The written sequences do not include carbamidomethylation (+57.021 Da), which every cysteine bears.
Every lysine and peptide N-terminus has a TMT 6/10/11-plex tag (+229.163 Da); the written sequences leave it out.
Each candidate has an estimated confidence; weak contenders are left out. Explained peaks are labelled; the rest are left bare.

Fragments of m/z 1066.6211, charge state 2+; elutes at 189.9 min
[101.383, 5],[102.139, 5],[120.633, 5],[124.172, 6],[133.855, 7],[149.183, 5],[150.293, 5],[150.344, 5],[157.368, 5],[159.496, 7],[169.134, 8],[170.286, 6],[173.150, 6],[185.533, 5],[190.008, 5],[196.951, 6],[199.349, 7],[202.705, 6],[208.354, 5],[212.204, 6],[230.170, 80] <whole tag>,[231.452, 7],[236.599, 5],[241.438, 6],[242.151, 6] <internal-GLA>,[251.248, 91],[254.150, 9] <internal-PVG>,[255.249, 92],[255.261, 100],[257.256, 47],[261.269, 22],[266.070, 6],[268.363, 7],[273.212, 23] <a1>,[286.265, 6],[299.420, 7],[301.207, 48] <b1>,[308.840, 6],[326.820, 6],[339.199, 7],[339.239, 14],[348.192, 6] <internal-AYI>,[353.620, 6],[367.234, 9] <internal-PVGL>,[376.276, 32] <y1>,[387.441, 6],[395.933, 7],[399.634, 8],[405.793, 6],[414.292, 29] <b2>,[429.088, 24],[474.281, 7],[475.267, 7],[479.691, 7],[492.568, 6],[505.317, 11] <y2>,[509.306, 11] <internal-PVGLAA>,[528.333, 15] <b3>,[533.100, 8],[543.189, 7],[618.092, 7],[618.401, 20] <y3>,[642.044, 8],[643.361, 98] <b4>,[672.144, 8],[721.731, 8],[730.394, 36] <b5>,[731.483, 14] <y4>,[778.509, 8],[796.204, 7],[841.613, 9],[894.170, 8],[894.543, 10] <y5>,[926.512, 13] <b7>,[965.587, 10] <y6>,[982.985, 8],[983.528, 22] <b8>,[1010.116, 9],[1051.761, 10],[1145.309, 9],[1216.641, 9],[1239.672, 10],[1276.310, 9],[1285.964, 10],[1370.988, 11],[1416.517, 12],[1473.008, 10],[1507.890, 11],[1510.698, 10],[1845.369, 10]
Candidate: ALNDSPVGLAAYILEK
Conf.: very high
Modifications: only the fixed ones
Formula: C92[13C]8H164N20[15N]2O28
Error: -0.8 ppm
Intensity explained: 37%
Bonds covered: 13 of 15
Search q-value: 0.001
Source protein: Epoxide hydrolase (A0A3Q2G855)
Protein positions: 312-327
Taxon: Cyprinodon variegatus
Observed mass: 2131.228 Da
Order not fixed by the main ion series: P6-V7, L9-A10

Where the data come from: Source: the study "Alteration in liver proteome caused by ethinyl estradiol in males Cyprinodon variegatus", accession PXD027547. The sample comes from Cyprinodon variegatus. Sample conditions: run type: fraction series; material: liver; sex: male; TMT mix: 5 ethinyl estradiol 100 ng/L pools and 5 solvent control (DMSO) pools; time: 7 days exposure. Proteolysis was carried out with trypsin. MS instrument: LTQ Orbitrap Elite.